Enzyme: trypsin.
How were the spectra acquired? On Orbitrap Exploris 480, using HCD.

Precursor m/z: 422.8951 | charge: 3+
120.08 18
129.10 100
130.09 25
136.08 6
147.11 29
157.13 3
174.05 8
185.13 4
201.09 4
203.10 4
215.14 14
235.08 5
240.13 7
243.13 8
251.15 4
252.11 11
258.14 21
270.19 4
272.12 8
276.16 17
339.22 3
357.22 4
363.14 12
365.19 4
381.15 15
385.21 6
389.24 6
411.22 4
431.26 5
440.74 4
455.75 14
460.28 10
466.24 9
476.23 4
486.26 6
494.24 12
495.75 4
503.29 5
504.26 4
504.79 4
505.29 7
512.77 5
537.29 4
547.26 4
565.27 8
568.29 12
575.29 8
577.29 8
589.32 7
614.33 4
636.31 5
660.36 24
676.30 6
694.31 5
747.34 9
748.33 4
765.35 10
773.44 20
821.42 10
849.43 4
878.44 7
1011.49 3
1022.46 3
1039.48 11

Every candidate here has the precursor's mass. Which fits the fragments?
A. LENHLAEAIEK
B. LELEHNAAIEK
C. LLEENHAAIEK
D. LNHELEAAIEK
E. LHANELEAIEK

A, i.e. LENHLAEAIEK. Matches among the b and y ions: 13 for A, 8 for B, 6 for C, 10 for D and 9 for E.

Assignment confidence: 99%
Ions assigned:
ion	m/z
y1-H2O	129.10
y1	147.11
y1-NH3	130.09
y6	660.36
y2-H2O	258.14
y7	773.44
y2	276.16
int(ENH)	381.15
a2	215.14
y8 2+	455.75
int(ENH-H2O)	363.14
y10-H2O 2+	568.29
b4	494.24
y4	460.28
a4	466.24
int(AEA)	272.12
y10 2+	577.29
b2	243.13
b8	878.44
y5	589.32
y3	389.24
int(LAEA)	385.21
y9 2+	512.77
int(NHL)	365.19
b4-H2O	476.23
y9-NH3 2+	504.26